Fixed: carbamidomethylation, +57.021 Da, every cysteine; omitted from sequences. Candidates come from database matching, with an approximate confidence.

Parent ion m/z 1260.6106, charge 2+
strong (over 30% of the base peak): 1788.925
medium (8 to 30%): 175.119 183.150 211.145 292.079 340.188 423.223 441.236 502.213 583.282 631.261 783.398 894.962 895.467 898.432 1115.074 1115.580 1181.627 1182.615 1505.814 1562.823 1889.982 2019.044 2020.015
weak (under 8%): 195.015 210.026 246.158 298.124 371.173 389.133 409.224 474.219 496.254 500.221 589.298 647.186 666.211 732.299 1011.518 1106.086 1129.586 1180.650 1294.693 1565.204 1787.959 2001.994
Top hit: MCPIETPEGPNIGLIN(deam)SLSSYAR
Certainty: likely, 75%
Competing matches: MCPLETPEGPNIGLIN(deam)SLSSYAR (unlikely, 20%)
The sequence fits with Ile and with Leu.
Peak identities (top candidate): 175.12 [y1]; 183.15 [internal PI-CO]; 211.15 [internal PI]; 246.16 [y2]; 292.08 [b2]; 340.19 [internal PIE]; 389.13 [b3]; 409.22 [y3]; 441.24 [internal PIET]; 474.22 [a4]; 496.25 [y4]; 500.22 [internal CPIE]; 502.21 [b4]; 583.28 [y5]; 631.26 [b5]; 732.30 [b6]; 783.40 [y7]; 894.96 [y17 2+]; 895.47 [y17 2+ 13C]; 898.43 [y8]; 1011.52 [y9]; 1106.09 [y21-H2O 2+]; 1115.07 [y21 2+]; 1115.58 [y21 2+ 13C]; 1181.63 [y11]; 1294.69 [y12]; 1505.81 [y14]; 1562.82 [y15]; 1788.93 [y17]; 1889.98 [y18]; 2001.99 [y19-NH3]

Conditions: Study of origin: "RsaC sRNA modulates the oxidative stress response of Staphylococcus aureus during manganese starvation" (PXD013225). The biological material was derived from Staphylococcus aureus. Conditions of this sample: material: cytoplasmic proteins; method: label-free nanoLC-MS/MS. Digested with trypsin.